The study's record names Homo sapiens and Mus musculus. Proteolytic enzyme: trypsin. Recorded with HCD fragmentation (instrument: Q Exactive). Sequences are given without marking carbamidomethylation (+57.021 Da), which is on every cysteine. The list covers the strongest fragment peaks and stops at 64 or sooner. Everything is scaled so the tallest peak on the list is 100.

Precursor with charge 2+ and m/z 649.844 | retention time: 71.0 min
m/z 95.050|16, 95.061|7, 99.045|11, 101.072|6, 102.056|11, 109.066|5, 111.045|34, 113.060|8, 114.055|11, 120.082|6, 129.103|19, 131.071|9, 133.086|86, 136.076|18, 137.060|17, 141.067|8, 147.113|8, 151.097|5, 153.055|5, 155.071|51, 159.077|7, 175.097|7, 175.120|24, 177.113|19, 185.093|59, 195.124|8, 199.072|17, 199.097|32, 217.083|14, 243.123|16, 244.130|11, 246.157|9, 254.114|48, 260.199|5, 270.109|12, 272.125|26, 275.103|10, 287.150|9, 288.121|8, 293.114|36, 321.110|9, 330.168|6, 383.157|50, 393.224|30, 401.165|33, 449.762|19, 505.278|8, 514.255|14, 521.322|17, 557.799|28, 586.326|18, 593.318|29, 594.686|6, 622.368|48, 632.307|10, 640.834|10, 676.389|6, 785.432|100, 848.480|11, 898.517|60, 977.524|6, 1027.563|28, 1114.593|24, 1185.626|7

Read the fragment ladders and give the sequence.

For precursor m/z 649.844 and charge 2+: neutral mass 1297.673 Da.

Here is the y series, read from the C-terminus and starting from water plus a proton (19.018):
y1 175.120: +156.102 = R
y2 246.157: +71.037 = A
y3 393.224: +147.067 = F
y4 521.322: +128.098 = K
y5 622.368: +101.046 = T
y6 785.432: +163.064 = Y
y7 898.517: +113.085 = L/I
y8 1027.563: +129.046 = E
y9 1114.593: +87.030 = S
y10 1185.626: +71.033 = A
From the last y ion to the intact peptide (MH+): 113.05 = A with the terminal +42.01

Beginning at a proton (1.007), read the b ions from the N-terminus:
b1 114.055: +113.048 = A with the terminal +42.01
b2 185.093: +71.038 = A
b3 272.125: +87.032 = S
b4 401.165: +129.040 = E
b5 514.255: +113.090 = L/I

The peptide matched here is [+42.0106]-AASELYTKFAR; its mass is calculated as 1297.667 Da. Telling L from I takes more than these masses.

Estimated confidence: 99%
Peak assignments: immonium E 102.056; b1 114.055; immonium F 120.082; immonium Y 136.076; internal AS-H2O 141.067; internal AS 159.077; y1 175.120; b2 185.093; internal SE-H2O 199.072; internal SE 217.083; a3 244.130; y2 246.157; b3-H2O 254.114; internal ASE-H2O 270.109; b3 272.125; internal ASE 288.121; internal SEL 330.168; b4-H2O 383.157; y3 393.224; b4 401.165; y7++ 449.762; y8-H2O++ 505.278; b5 514.255; y4 521.322; y9++ 557.799; y10++ 593.318; y5 622.368; parent-H2O++ 640.834; y6 785.432; y7 898.517; y8 1027.563; y9 1114.593; y10 1185.626